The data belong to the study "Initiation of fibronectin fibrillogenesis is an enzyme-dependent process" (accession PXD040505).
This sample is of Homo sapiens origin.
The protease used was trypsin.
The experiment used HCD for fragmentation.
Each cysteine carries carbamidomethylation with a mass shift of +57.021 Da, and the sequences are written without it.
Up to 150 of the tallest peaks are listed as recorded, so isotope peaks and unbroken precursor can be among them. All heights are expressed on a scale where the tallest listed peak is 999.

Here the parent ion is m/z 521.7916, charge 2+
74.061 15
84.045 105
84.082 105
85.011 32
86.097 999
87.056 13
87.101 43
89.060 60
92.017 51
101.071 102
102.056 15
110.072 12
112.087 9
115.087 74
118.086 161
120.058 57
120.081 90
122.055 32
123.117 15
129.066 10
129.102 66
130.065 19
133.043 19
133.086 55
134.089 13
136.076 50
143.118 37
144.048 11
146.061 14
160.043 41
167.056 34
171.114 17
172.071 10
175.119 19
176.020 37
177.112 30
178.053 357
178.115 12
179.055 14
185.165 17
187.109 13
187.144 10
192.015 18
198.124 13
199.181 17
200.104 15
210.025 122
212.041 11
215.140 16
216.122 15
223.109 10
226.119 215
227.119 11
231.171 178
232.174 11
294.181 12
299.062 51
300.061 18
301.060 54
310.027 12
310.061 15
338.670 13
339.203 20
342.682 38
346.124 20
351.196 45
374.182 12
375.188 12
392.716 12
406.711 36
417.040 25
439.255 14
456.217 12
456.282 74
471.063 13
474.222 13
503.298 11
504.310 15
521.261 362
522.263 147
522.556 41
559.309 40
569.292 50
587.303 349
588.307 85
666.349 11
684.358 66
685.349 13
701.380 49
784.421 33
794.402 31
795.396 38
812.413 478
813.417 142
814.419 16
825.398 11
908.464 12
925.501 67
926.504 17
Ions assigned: 118.09 is y1 +V, 231.17 is y2 +L, 456.28 is y4 +PQ, 474.22 is b4, 587.30 is b5 +L, 684.36 is b6 +P, 342.68 is b6++, 812.41 is b7 +Q, 406.71 is b7++, 925.50 is b8 +L, 439.26 is y4-NH3, 569.29 is b5-H2O, 666.35 is b6-H2O, 794.40 is b7-H2O, 795.40 is b7-NH3, 908.46 is b8-NH3, 559.31 is a5, 784.42 is a7, 198.12 is int. PQ-CO, 226.12 is int. PQ, 339.20 is int. LPQ, 346.12 is int. TDE, 74.06 is Imm-T, 84.05 is Imm-E-H2O, 84.08 is Imm-K-NH3, 86.10 is Imm-L/I, 101.07 is Imm-Q, 102.06 is Imm-E, 87.10 is Imm-L/I isotope, 232.17 is y2 isotope, 588.31 is b5 isotope, 813.42 is b7 isotope, 814.42 is b7 2nd isotope, 926.50 is b8 isotope
Possible sequences:
#1 KTDELPQLV (confidence 98%)
Modifications: none
Formula: C46H79N11O16
Precursor error: -1.9 ppm
Explained intensity: 59%
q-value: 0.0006
Precursor neutral mass: 1041.569 Da
Cleavage: one end was not made by the enzyme